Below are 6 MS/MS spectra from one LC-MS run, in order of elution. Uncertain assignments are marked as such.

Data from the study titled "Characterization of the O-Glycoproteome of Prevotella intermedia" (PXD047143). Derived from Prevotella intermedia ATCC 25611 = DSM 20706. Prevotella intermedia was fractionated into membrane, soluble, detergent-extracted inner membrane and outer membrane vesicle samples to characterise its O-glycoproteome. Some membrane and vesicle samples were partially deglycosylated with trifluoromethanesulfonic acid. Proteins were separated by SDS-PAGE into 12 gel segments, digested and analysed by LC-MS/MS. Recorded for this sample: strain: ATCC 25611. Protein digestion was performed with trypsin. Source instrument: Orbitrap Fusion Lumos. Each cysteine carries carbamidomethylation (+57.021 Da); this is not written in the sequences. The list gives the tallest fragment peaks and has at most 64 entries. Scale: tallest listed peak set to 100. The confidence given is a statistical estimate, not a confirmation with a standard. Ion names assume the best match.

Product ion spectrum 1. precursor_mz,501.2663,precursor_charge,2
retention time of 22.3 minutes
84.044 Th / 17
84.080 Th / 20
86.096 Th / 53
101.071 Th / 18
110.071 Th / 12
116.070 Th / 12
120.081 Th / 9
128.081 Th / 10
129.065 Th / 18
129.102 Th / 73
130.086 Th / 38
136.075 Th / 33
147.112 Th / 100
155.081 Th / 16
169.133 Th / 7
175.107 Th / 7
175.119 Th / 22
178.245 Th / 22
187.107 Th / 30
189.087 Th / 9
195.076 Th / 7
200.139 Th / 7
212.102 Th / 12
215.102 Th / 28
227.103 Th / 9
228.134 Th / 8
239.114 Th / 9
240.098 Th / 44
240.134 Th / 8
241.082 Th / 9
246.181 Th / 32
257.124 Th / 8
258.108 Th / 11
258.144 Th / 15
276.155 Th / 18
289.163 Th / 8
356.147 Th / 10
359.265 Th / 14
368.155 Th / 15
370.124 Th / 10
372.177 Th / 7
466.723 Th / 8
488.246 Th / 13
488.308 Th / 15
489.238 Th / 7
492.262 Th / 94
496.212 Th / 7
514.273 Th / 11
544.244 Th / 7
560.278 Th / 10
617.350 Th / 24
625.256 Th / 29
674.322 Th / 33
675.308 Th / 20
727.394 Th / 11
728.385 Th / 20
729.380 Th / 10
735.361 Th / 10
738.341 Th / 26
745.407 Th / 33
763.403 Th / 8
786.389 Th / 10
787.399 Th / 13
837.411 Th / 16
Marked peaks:
147.112: y1
246.181: y2
359.265: y3
488.308: y4
617.350: y5
745.407: y6
257.124: b2
129.102: y1-H2O
130.086: y1-NH3
727.394: y6-H2O
728.385: y6-NH3
239.114: b2-H2O
240.098: b2-NH3
368.155: b3-NH3
496.212: b4-H2O
625.256: b5-H2O
738.341: b6-H2O
837.411: b7-H2O
101.071: a1
492.262: p-H2O^2+
258.108: internal QE
372.177: internal EEL
84.044: Imm-E-H2O
84.080: Imm-K-NH3
86.096: Imm-L/I
Sequences that fit:
1) QQQEELVK, almost certain
Explained intensity: 59%
Precursor neutral mass: 1000.518 Da

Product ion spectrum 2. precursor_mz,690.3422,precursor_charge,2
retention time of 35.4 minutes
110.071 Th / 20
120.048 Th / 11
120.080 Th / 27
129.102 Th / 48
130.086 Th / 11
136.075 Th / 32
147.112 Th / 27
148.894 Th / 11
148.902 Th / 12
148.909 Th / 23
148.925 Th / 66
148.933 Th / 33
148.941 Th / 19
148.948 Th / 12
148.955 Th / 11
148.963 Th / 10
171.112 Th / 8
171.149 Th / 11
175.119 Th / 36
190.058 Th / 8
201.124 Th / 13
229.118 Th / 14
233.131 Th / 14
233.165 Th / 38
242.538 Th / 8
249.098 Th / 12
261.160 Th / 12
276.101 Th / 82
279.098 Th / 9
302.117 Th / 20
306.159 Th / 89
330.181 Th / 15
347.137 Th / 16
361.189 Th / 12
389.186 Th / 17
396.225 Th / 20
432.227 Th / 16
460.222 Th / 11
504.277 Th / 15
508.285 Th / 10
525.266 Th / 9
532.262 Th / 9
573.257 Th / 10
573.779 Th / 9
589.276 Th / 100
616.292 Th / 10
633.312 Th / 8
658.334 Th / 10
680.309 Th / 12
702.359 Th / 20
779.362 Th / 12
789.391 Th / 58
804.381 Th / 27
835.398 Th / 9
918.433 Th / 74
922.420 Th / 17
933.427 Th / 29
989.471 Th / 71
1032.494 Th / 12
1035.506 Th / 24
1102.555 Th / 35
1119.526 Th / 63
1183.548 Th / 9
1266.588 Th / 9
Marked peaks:
175.119: y1
504.277: y4
804.381: y7
933.427: y8
1032.494: y9
1119.526: y10
1266.588: y11
261.160: b2
616.292: y5-NH3
330.181: b3-H2O
233.165: a2
120.080: Imm-F
Sequences that fit:
1) LFSVENGEVTER, almost certain
Explained intensity: 19%
Taxon: Prevotella intermedia
Precursor neutral mass: 1378.670 Da
Probable second peptide in the scan: AGM(+15.99)LAESIPADMR/2 at m/z 689.33, with b3 276.101, y2 306.159, b4 389.186, b5 460.222, y5 589.276, y6 702.359, y7 789.391, y8 918.433, y9 989.471, y10 1102.555

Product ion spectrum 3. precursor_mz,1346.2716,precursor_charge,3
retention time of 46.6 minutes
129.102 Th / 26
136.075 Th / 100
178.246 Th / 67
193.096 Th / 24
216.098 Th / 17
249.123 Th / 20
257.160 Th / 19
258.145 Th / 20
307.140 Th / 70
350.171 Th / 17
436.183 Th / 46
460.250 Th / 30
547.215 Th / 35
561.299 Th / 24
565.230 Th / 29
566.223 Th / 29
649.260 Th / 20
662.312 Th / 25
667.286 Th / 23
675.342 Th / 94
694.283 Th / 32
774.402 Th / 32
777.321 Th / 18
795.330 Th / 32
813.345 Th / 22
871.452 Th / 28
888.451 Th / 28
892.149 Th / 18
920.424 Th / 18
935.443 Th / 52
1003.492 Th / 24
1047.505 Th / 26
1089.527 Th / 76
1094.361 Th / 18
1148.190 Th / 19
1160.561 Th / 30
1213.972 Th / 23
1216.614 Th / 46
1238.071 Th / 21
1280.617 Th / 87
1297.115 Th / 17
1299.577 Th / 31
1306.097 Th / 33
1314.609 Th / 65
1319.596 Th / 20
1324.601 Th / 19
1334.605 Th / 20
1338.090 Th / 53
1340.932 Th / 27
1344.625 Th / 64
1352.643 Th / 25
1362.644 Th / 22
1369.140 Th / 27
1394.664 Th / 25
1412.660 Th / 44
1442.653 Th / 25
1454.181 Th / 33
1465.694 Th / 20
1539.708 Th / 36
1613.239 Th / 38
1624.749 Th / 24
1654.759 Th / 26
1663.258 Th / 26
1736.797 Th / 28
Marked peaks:
460.250: y4
561.299: y5
675.342: y6
774.402: y7
888.451: y8
1089.527: y10
1160.561: y11
1238.071: y21^2+
1663.258: y29^2+
1736.797: y30^2+
565.230: b6
813.345: b8
129.102: y1-H2O
257.160: y2-H2O
258.145: y2-NH3
1654.759: y29-NH3^2+
547.215: b6-H2O
694.283: b7-H2O
795.330: b8-H2O
350.171: internal TFT
136.075: Imm-Y
Sequences that fit:
1) GGGYETFTFGDGLM(+15.99)LSHYAYDKYTWASNNVNTNAQK, highly likely
Explained intensity: 35%
Precursor neutral mass: 4035.793 Da
Probable second peptide in the scan: ASDGKTNYEGLYIPFTPTSIM(+15.99)DGAK/2 at m/z 1346.64, with y9 935.443, y12 1280.617, b12 1299.577, b13 1412.660

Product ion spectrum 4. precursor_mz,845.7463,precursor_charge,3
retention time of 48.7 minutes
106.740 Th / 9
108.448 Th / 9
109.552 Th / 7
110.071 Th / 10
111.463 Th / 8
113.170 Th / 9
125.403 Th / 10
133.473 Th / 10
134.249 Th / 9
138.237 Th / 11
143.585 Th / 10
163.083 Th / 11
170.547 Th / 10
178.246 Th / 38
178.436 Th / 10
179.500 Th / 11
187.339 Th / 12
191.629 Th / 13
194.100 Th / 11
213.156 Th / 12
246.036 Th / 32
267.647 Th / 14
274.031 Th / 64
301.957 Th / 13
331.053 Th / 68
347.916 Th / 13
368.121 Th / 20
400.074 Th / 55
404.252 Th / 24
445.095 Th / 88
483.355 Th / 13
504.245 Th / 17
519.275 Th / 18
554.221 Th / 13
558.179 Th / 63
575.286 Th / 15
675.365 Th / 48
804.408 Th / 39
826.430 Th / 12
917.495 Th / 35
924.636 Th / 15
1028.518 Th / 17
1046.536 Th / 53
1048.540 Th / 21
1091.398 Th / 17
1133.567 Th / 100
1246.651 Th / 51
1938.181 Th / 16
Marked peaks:
504.245: y4
575.286: y5
1048.540: y9
368.121: b3
554.221: b5
110.071: Imm-H
Sequences that fit:
1) DDHVSIPSDKM(+15.99)FVFNLVAPEMK, about even
Precursor neutral mass: 2534.217 Da

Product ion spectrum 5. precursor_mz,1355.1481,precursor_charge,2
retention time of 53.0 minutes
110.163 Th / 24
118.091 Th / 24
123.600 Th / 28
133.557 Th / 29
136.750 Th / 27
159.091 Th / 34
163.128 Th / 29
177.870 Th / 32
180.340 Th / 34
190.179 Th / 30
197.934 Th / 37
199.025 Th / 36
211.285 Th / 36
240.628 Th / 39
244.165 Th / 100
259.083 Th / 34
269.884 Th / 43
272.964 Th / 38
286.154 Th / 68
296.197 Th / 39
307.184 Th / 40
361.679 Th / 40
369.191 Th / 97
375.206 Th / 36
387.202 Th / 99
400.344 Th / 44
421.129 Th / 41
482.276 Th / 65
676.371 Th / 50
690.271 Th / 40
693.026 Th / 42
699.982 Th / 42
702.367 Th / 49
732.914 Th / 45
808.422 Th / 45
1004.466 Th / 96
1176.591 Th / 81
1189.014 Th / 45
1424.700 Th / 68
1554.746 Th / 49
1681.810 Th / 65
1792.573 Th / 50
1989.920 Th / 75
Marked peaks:
244.165: y2
375.206: y3
676.371: y6
1176.591: y12
1424.700: y14
1681.810: y16
1004.466: y20^2+
286.154: b2
387.202: b3
702.367: b6
1989.920: y20-H2O
369.191: b3-H2O
482.276: b4-H2O
159.091: Imm-W
Sequences that fit:
1) WVTIMAPGGDQETFGTEGGVLSTMPK, highly likely
Explained intensity: 48%
Precursor neutral mass: 2708.282 Da

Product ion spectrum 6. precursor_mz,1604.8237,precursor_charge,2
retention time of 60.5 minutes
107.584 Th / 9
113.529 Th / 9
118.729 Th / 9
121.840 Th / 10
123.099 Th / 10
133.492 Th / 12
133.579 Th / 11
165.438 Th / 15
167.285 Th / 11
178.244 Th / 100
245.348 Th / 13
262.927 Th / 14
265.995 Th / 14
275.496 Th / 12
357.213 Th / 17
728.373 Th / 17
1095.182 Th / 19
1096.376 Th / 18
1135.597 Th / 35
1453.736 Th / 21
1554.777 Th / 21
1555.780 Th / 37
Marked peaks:
1135.597: y10
1453.736: y13
1554.777: y14
1555.780: b15
357.213: y3-H2O
Sequences that fit:
1) LIADSLEVDGVDITNVTGNFPSSQTFLEVK, about even
Precursor neutral mass: 3207.633 Da